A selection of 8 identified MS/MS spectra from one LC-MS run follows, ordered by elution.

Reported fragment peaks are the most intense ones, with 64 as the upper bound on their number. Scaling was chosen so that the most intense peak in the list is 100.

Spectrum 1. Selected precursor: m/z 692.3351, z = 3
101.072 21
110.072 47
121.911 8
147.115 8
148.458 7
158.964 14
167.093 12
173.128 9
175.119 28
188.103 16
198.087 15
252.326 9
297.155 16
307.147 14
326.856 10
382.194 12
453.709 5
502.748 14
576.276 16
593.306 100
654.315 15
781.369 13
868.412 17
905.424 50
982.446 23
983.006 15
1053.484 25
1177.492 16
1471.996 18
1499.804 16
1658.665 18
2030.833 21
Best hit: QSVQTAGHNVANSSTPGYTR
Confidence: 0.90
Matched intensity: 69% | Order not fixed by the main ion series: Q1-V10, S14-T15, P16-T19
Annotated peaks:
101.072 a1
110.072 H immonium
175.119 y1
188.103 a2
198.087 b2-H2O
297.155 y5^2
382.194 y7-H2O^2
453.709 b9-NH3^2
502.748 b10-H2O^2
576.276 y5-NH3
593.306 y5
654.315 b7-H2O
781.369 y7
868.412 y8
905.424 b9-H2O
982.446 y9
1053.484 y10

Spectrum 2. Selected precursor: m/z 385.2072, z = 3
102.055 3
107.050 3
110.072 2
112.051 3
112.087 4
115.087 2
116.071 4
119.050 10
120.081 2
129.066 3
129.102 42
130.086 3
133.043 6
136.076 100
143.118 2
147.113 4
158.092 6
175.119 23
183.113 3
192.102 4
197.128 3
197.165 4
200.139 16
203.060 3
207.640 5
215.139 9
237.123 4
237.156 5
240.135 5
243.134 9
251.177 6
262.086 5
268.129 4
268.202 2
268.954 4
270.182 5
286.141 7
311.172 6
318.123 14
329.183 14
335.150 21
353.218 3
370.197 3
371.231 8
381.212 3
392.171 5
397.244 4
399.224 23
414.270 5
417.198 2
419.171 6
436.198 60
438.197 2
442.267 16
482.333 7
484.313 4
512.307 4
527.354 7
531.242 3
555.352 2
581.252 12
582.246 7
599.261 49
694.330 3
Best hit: AKELIYTC(+57.02)R
Confidence: 0.99
Matched intensity: 67% | Order not fixed by the main ion series: A1-K2
Annotated peaks:
102.055 E immonium
112.087 R-NH3 immonium
133.043 C(cam) immonium
136.076 Y immonium
158.092 y1-NH3
175.119 y1
183.113 b2-NH3
200.139 b2
215.139 internal-EL-CO
243.134 internal-EL
262.086 internal-TC(+57.02)
311.172 b3-H2O
318.123 y2-NH3
329.183 b3
335.150 y2
353.218 internal-KEL-H2O
371.231 internal-KEL
414.270 a4
419.171 y3-NH3
436.198 y3
442.267 b4
484.313 internal-KELI
527.354 a5
555.352 b5
581.252 y4-H2O
599.261 y4
694.330 y5-H2O

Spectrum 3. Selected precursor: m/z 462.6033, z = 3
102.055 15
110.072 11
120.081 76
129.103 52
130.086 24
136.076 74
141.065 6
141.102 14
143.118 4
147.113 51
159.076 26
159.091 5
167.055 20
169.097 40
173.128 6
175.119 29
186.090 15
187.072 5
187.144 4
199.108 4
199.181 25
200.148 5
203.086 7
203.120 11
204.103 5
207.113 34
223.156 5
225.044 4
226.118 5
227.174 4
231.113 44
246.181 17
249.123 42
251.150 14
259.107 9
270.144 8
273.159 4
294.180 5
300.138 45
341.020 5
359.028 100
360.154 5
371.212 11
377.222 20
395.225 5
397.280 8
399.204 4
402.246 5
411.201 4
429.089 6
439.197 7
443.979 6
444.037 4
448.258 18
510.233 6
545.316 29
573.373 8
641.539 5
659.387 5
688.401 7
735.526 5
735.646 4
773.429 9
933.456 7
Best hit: LIIIC(+57.02)NKENLR
Confidence: 0.90
Matched intensity: 9% | Order not fixed by the main ion series: K7-E8, N9-L10
Annotated peaks:
102.055 E immonium
175.119 y1
199.181 a2
227.174 b2
402.246 y3
659.387 y5
773.429 y6
933.456 y7

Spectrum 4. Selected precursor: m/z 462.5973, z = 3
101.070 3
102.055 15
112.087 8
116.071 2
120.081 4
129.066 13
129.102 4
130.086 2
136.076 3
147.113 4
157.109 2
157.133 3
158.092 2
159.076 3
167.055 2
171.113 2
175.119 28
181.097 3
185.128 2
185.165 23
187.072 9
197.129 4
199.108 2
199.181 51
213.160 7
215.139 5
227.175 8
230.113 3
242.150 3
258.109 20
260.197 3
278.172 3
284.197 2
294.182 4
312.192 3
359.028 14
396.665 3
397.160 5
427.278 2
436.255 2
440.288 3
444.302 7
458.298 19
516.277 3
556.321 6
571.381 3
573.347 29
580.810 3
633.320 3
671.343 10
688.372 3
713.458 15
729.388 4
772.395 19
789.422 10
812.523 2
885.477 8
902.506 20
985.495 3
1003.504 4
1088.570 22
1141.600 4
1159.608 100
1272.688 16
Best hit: LIAGELTDELRR
Confidence: 0.99
Matched intensity: 74% | Order not fixed by the main ion series: L10-R11
Annotated peaks:
101.070 internal-AG-CO
102.055 E immonium
112.087 R-NH3 immonium
129.066 internal-AG
157.109 y1-H2O
157.133 internal-IA-CO
158.092 y1-NH3
159.076 internal-GE-CO
175.119 y1
185.128 internal-IA
187.072 internal-GE
197.129 internal-LT-H2O
199.181 a2
215.139 internal-LT
227.175 b2
242.150 internal-IAG
258.109 internal-AGE
278.172 y4-H2O^2
427.278 y3-NH3
444.302 y3
516.277 y8^2
556.321 y4-NH3
573.347 y4
671.343 y5-NH3
688.372 y5
772.395 y6-NH3
789.422 y6
885.477 y7-NH3
902.506 y7
1088.570 y9
1141.600 y10-H2O
1159.608 y10
1272.688 y11

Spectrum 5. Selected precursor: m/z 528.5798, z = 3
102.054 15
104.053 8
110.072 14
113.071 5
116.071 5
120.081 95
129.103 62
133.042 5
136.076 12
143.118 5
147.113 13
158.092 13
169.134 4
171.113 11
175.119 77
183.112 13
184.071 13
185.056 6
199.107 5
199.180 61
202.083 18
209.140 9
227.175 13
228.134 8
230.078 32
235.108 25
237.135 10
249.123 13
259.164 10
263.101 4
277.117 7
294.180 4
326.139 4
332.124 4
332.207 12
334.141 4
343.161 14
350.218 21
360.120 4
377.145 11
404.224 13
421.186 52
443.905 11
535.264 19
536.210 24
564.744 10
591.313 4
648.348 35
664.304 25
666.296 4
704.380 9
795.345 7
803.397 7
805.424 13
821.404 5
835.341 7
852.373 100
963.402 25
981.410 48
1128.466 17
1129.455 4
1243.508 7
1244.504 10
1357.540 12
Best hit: ILNDFEGMKDMDR
Confidence: 0.99
Matched intensity: 67% | Order not fixed by the main ion series: M11-D12
Annotated peaks:
102.054 E immonium
104.053 M immonium
120.081 F immonium
158.092 y1-NH3
175.119 y1
199.180 a2
202.083 internal-ND-CO
227.175 b2
228.134 internal-LN
230.078 internal-ND
235.108 internal-DF-CO
249.123 internal-FE-CO
263.101 internal-DF
277.117 internal-FE
334.141 internal-FEG
343.161 internal-LND
377.145 internal-NDF
421.186 y3
536.210 y4
564.744 y9^2
664.304 y5
795.345 y6
835.341 y7-NH3
852.373 y7
963.402 y8-H2O
981.410 y8
1128.466 y9
1243.508 y10
1244.504 y10 isotope
1357.540 y11
Probably mixed in: HVIPSGETILMAGTR (3+), giving b2 237.135, b3 350.218, y4 404.224, y5 535.264, y6 648.348

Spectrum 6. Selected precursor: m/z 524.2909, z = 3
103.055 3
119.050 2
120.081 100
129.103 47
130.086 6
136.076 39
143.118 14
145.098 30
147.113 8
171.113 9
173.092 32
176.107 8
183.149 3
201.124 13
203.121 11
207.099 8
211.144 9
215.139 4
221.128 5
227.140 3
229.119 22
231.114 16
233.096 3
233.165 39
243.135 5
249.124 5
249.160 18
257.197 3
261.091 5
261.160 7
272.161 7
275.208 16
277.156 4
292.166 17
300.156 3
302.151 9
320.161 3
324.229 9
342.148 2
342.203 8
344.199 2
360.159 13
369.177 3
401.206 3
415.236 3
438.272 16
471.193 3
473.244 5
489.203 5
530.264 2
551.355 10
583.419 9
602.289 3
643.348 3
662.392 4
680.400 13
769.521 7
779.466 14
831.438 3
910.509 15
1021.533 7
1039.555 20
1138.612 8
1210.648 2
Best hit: LFTAVEMVELYKK
Confidence: 0.99
Matched intensity: 88% | Order not fixed by the main ion series: L1-F2, T3-A4
Annotated peaks:
120.081 F immonium
129.103 y1-H2O
130.086 y1-NH3
136.076 Y immonium
143.118 internal-AV-CO
145.098 internal-TA-CO
147.113 y1
171.113 internal-AV
173.092 internal-TA
201.124 internal-VE-CO
215.139 internal-EL-CO
221.128 internal-FT-CO
229.119 internal-VE
231.114 internal-FT-H2O
233.096 internal-EM-CO
233.165 a2
243.135 internal-EL
249.124 internal-FT
249.160 internal-LY-CO
257.197 y2-H2O
261.091 internal-EM
261.160 b2
272.161 internal-TAV
275.208 y2
277.156 internal-LY
292.166 internal-YK
300.156 internal-AVE
302.151 internal-FTA-H2O
320.161 internal-FTA
342.148 internal-VEM-H2O
342.203 internal-VEL
344.199 b3-H2O
360.159 internal-VEM
401.206 internal-TAVE
415.236 b4-H2O
438.272 y3
473.244 internal-MVEL
489.203 internal-EMVE
551.355 y4
643.348 b6-H2O
662.392 y5-H2O
680.400 y5
779.466 y6
910.509 y7
1021.533 y8-H2O
1039.555 y8
1138.612 y9

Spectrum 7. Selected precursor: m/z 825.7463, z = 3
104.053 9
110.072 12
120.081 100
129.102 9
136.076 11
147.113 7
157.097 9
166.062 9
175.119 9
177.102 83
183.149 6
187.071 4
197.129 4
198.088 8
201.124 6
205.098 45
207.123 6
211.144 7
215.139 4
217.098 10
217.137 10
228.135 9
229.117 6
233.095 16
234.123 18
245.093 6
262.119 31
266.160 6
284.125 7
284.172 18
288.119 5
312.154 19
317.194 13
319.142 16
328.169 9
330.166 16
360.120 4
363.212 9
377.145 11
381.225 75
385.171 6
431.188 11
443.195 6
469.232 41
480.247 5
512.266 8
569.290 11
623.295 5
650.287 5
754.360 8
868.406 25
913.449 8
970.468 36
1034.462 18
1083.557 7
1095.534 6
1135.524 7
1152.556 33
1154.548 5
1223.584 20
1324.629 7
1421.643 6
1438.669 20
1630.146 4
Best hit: ADTPLYPADTIAVIGGGNVAM(+15.99)DAAR
Confidence: 0.90
Matched intensity: 14% | Order not fixed by the main ion series: A1-D2, L5-I14, G15-V19, A20-D22
Annotated peaks:
104.053 M immonium
136.076 Y immonium
175.119 y1
187.071 b2
288.119 b3
317.194 y3
385.171 b4
480.247 b5-H2O
650.287 y6
913.449 y10-CH4SO
970.468 y11-CH4SO
1034.462 y11
1083.557 y12-CH4SO
Probably mixed in: GFNFDLTMINTAGNINNQMPHK (3+), giving y1 147.113, b2 205.098, y2 284.172, y3 381.225, y4 512.266, y6 754.360, y7 868.406, y9 1095.534, y10 1152.556, y11 1223.584

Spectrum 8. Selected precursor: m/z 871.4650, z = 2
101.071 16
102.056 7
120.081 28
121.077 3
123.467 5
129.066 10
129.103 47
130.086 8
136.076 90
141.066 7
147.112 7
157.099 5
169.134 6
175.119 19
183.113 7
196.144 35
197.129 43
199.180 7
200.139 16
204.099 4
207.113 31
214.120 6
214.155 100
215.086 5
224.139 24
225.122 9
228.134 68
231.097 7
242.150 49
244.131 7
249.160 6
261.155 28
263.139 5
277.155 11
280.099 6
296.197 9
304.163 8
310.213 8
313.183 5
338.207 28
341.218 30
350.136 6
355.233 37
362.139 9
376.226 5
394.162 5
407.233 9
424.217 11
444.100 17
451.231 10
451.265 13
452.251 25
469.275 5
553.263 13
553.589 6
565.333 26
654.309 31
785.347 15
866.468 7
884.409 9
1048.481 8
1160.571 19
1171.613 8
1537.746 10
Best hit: QLLNILYVMTEYNK
Confidence: 0.99
Matched intensity: 69% | Order not fixed by the main ion series: Q1-L2, L6-Y7
Annotated peaks:
101.071 a1
102.056 E immonium
129.103 y1-H2O
130.086 y1-NH3
136.076 Y immonium
147.112 y1
200.139 internal-LN-CO
214.155 a2
224.139 b2-H2O
225.122 b2-NH3
228.134 internal-LN
231.097 internal-TE
242.150 b2
244.131 y2-NH3
249.160 internal-LY-CO
261.155 y2
263.139 internal-YV
277.155 internal-LY
338.207 b3-NH3
341.218 internal-LLN
355.233 b3
362.139 internal-MTE
394.162 internal-TEY
424.217 y3
451.265 b4-H2O
452.251 b4-NH3
469.275 b4
553.263 y4
565.333 b5-NH3
654.309 y5
785.347 y6
884.409 y7
1160.571 y9

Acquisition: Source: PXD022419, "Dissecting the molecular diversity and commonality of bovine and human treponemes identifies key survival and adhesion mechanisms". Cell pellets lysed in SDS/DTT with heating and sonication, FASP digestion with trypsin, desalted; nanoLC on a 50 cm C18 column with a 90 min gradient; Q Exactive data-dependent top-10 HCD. The sample: material: cell pellet. Proteolytic enzyme: trypsin. Run on Q Exactive.